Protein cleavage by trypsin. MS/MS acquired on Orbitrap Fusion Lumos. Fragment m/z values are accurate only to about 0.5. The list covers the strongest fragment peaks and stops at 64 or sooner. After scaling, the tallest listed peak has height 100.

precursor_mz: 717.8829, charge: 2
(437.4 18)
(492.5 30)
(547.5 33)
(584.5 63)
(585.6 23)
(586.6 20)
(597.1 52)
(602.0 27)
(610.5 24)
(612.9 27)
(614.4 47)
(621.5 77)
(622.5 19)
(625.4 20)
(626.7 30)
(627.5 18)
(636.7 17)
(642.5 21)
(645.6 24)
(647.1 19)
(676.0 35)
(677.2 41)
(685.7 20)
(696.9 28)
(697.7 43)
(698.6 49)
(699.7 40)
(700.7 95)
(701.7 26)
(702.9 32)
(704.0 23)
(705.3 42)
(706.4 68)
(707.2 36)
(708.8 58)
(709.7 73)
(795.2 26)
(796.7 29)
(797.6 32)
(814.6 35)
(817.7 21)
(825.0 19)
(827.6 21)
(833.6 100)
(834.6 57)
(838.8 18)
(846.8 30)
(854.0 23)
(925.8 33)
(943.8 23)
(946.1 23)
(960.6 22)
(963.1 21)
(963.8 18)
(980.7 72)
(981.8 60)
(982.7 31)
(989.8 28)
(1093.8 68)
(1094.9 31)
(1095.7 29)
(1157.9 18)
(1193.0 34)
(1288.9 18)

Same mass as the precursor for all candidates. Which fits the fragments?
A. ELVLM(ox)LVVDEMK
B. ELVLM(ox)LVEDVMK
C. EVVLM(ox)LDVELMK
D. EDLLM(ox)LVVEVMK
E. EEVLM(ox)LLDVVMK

Answer: B
Count the b and y ions that match: 11 for A, 13 for B, 3 for C, 4 for D and 4 for E.

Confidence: very strong, 99%
Peaks accounted for:
- 437.4: b4-H2O
- 492.5: y4
- 547.5: y9++
- 584.5: b5-H2O
- 585.6: b5-H2O iso1
- 597.1: y10++
- 621.5: y5
- 622.5: y5 iso1
- 708.8: parent-H2O++
- 796.7: b7-H2O
- 814.6: b7
- 833.6: y7
- 834.6: y7 iso1
- 943.8: b8
- 980.7: y8
- 1093.8: y9
- 1094.9: y9 iso1
- 1157.9: b10
- 1288.9: b11 or y11-NH3